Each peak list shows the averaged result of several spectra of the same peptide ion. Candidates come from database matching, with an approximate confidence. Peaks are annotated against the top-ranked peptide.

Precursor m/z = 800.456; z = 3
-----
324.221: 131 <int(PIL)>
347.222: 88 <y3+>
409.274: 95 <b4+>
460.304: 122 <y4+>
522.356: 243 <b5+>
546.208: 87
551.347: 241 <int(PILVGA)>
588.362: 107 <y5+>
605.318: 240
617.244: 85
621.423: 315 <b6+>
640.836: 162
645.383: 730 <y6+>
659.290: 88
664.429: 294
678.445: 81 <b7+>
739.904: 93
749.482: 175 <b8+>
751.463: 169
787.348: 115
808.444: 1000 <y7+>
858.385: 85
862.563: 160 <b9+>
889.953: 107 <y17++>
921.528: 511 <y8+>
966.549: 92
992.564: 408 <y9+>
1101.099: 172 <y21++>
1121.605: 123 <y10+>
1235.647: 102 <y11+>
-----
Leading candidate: VVPILVGALSSQNEALYGQLLSK - high, 99%
Modifications: none
Formula: C109H183N27O33
Matched intensity: 76%

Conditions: Sample: Zea mays. Fragmentation was carried out by CID.